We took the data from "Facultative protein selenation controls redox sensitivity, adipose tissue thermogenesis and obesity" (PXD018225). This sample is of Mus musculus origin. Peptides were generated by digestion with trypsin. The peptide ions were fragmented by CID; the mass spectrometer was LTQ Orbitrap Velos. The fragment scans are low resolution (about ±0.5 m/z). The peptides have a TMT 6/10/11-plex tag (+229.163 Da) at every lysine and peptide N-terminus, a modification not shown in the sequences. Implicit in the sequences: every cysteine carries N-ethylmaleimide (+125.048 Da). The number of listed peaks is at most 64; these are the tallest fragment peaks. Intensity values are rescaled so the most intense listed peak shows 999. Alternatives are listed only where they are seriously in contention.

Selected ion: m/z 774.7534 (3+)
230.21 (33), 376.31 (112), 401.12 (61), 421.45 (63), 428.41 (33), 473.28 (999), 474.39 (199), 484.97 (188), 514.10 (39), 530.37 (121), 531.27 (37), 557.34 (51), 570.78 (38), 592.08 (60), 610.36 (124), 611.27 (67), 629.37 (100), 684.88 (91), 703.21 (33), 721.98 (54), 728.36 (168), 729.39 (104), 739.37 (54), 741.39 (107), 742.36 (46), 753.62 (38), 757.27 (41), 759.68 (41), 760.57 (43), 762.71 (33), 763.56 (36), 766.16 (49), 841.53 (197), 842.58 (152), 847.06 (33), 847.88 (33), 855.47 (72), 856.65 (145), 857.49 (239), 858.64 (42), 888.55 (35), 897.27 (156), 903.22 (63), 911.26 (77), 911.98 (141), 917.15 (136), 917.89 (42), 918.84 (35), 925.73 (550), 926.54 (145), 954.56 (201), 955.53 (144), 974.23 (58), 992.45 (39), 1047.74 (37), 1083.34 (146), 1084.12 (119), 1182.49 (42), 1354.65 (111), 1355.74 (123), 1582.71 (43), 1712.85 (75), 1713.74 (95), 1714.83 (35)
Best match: NADVVLLCGDLNMHPK
Chance of being right: 0.99
Elemental formula: C96[13C]8H170N24[15N]2O29S2
Calculated mass: 2321.2278 Da
Error: +4.6 ppm
Matched intensity: 61%
Taxon: Mus musculus
Order not shown by the fragments: N1-D3, G9-D10
What each peak is:
376.31 → y_1
473.28 → y_2
610.36 → y_3
741.39 → y_4
855.47 → y_5
428.41 → y_5^2
484.97 → y_6^2
570.78 → y_8^2
684.88 → y_9^2
897.27 → y_13^2
530.37 → b_3
629.37 → b_4
728.36 → b_5
841.53 → b_6
954.56 → b_7
1182.49 → b_8
1354.65 → b_10
1712.85 → b_13
925.73 → b_14^2
974.23 → b_15^2
474.39 → y_2 isotope
531.27 → b_3 isotope
729.39 → b_5 isotope
742.36 → y_4 isotope
955.53 → b_7 isotope
1713.74 → b_13 isotope